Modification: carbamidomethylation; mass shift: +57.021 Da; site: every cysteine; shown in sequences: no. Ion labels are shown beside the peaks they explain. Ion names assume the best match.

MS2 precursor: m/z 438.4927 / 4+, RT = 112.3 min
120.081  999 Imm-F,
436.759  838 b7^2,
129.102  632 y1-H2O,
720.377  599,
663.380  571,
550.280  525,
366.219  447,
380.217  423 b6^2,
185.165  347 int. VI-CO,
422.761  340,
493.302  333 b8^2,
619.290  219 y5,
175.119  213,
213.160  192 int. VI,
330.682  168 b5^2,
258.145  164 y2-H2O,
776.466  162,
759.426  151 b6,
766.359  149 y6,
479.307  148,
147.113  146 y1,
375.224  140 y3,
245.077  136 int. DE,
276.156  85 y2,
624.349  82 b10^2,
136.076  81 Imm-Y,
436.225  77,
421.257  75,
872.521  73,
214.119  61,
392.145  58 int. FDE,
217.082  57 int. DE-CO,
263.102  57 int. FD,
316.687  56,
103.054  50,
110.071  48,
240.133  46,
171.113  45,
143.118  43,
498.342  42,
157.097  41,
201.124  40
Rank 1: RRPYSVILFDEVEK, 99%
PTMs: none
Theoretical neutral mass: 1749.9414 Da
Mass error: +0.2 ppm
Explained intensity: 60%
Bonds covered: 9 of 13
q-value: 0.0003
Order taken from the database: R1-S5

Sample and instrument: The proteins underwent trypsin digestion. Mass spectrometer used: Q Exactive.